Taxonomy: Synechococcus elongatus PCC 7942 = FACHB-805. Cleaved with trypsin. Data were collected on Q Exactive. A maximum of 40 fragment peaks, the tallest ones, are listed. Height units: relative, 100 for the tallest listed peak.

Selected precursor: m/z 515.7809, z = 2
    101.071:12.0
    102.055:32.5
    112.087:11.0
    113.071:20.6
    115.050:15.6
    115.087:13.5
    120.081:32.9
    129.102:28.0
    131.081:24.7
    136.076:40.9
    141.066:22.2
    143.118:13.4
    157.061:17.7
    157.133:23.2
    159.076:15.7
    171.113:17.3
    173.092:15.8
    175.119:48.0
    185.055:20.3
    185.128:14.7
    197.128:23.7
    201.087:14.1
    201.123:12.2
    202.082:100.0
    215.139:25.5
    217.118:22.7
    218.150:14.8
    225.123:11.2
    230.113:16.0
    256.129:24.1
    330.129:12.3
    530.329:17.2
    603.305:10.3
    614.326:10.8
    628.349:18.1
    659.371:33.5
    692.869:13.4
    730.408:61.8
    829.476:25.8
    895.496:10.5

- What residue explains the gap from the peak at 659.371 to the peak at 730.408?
  It works out to 71.037, which fits alanine (A) (residue mass 71.037).

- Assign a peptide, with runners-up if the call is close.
  GKDAELIER (99%)

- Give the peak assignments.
  imm E (102.055), imm R-NH3 (112.087), y(1) (175.119), y(4) (530.329), y(5) (659.371), y(6) (730.408)

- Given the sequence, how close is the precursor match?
  By calculation the m/z is 515.7800, which means an error of +1.7 ppm.

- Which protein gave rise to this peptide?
  Iron transport system substrate-binding protein (Synpcc7942_1409, Q31ND0), residues 62 to 70.

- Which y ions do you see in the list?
  y1, y4, y5 and y6.